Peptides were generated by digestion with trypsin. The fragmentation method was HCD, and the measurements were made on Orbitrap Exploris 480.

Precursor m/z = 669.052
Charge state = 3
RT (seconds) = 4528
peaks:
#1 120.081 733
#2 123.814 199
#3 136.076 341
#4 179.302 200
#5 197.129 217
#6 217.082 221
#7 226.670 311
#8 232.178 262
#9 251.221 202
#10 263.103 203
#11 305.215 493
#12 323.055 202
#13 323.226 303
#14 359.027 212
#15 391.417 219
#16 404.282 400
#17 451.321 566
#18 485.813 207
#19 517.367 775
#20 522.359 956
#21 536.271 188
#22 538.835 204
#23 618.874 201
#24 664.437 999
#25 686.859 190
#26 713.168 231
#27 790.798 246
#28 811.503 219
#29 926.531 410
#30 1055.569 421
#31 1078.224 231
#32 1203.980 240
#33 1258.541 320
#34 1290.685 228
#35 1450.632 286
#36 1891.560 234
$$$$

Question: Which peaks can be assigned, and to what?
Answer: y(1) at 451.321 | y(2) at 522.359 | b(1) at 404.282 | b(2) at 517.367 | b(3) at 664.437 | b(4) at 811.503 | b(5) at 926.531 | b(6) at 1055.569 | int. FD at 263.103 | imm F at 120.081 | tag ion at 305.215

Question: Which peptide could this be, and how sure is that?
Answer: (tmtpro)-VLFFDELDSIAK(tmtpro)
Est. probability: 99%

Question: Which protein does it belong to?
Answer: Transitional endoplasmic reticulum ATPase (VCP, P55072), residues 573 to 584.